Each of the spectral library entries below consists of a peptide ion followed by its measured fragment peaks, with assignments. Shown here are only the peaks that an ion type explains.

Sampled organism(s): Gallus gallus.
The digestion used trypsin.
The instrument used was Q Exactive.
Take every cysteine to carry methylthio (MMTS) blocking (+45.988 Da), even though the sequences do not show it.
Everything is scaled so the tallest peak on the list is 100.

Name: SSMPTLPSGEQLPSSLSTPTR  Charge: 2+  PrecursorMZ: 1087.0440
102.055 3 "imm(E)"
104.053 6 "imm(M)"
175.119 4 "y1"
185.093 2 "int PS"
288.101 3 "b3-H2O"
306.111 2 "b3"
371.156 3 "int PSGE"
474.260 3 "y4"
499.213 2 "int PSGEQ"
561.298 4 "y5"
599.286 8 "b6-H2O"
612.300 6 "int PSGEQL"
617.295 2 "b6"
778.899 16 "y15^2"
835.439 5 "y16^2"
934.490 13 "y18^2"
945.501 35 "y9"
1058.581 8 "y10"
1186.637 6 "y11"
1372.691 6 "y13"
1459.727 4 "y14"
1538.762 5 "y15-H2O"
1556.791 100 "y15"
Certainty: firm, 99%

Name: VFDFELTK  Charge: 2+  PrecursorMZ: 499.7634
120.081 100 "imm(F)"
129.102 10 "y1-H2O"
130.086 4 "y1-NH3"
147.113 8 "y1"
219.149 33 "a2"
230.149 4 "y2-H2O"
235.108 10 "int FD-CO"
248.160 19 "y2"
263.103 18 "int FD"
277.118 6 "int FE"
361.244 12 "y3"
390.203 3 "int FEL"
392.146 20 "int DFE"
410.171 4 "int FDF"
490.288 5 "y4"
505.231 4 "int DFEL"
539.215 7 "int FDFE"
637.356 13 "y5"
752.383 29 "y6"
899.454 19 "y7"
Certainty: firm, 99%